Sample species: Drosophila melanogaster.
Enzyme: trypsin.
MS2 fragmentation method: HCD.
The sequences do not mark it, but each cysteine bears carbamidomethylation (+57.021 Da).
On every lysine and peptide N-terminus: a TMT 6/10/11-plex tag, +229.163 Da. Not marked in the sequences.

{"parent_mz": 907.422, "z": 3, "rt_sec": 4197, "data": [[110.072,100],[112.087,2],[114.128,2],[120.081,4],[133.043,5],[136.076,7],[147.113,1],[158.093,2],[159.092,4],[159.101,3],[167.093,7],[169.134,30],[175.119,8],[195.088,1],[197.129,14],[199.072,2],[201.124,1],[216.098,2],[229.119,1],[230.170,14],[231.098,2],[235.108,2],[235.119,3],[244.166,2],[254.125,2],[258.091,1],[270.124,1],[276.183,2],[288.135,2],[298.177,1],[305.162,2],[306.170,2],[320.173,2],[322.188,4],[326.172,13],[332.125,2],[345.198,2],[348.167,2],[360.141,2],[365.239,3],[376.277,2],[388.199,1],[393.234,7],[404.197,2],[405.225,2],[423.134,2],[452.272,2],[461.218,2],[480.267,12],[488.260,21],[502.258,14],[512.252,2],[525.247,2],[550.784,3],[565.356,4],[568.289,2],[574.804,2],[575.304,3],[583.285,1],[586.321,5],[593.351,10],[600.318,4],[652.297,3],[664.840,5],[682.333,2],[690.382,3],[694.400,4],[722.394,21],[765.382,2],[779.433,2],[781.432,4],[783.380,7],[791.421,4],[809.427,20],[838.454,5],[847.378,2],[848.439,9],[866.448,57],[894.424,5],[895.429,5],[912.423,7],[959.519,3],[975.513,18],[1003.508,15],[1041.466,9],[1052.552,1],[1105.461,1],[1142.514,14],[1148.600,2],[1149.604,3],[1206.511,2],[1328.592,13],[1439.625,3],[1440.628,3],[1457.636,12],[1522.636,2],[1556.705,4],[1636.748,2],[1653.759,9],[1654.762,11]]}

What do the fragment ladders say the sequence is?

A neutral mass of 2719.244 Da follows from the precursor at m/z 907.422 with charge 3+.

y-ion series, C-terminus onward, starting at 19.018 (water plus a proton):
y1 175.119: +156.101 = R
y2 322.188: +147.069 = F
y? 847.378: +525.190 = an unassigned stretch
y? 1105.461: +258.083 = a mass that would fit E + E
y? 1206.511: +101.050 = T
Subtract the last y ion from the whole peptide (MH+): 1513.74 = an unassigned stretch

Beginning at a proton (1.007), read the b ions from the N-terminus:
b1 393.234: +392.227 = Y with the terminal +229.16
b2 480.267: +87.033 = S
b3 593.351: +113.084 = L/I
b4 722.394: +129.043 = E
b5 809.427: +87.033 = S
b6 866.448: +57.021 = G
b7 1003.508: +137.060 = H

The complement of y 1206.511 lies 511.24 from b 1003.508: an unassigned stretch

What the steps support is YSLESGH<511.24>T<258.083><525.190>FR; they leave the rest open. L stands for leucine or isoleucine, which have the same mass.

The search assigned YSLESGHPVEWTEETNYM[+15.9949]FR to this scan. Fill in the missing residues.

The gap of 511.24 is PVEW, calculated 511.243.
The gap of 258.083 is EE, calculated 258.085.
The gap of 525.190 is TNYM[+15.9949], calculated 525.189.
The peptide's calculated mass is 2719.243 Da.

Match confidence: 0.99
Marked peaks:
immonium H 110.07
immonium R-NH3 112.09
immonium F 120.08
immonium Y 136.08
y1-NH3 158.09
immonium W 159.09
internal-GH-CO 167.09
internal-PV-CO 169.13
y1 175.12
internal-GH 195.09
internal-PV 197.13
internal-SL 201.12
internal-TN 216.10
internal-VE 229.12
cleaved tag 230.17
internal-TE 231.10
internal-HP 235.12
internal-WT-H2O 270.12
internal-WT 288.14
y2-NH3 305.16
y2 322.19
internal-PVE 326.17
internal-TEE 360.14
a1 365.24
b1 393.23
y3-CH4SO 405.23
a2 452.27
b2 480.27
b7^2+ 502.26
internal-PVEW 512.25
b8^2+ 550.78
a3 565.36
y4-CH4SO 568.29
b3 593.35
b9^2+ 600.32
b10^2+ 664.84
y5-CH4SO 682.33
a4 694.40
b4 722.39
a5 781.43
y6-CH4SO 783.38
b5-H2O 791.42
b5 809.43
a6 838.45
y6 847.38
b6-H2O 848.44
b6 866.45
y7-CH4SO 912.42
a7 975.51
b7 1003.51
y8-CH4SO 1041.47
y8 1105.46
y9-CH4SO 1142.51
y9 1206.51
y10-CH4SO 1328.59
y11-CH4SO 1457.64
y12-CH4SO 1556.71
y13-CH4SO 1653.76
y13-CH4SO iso1 1654.76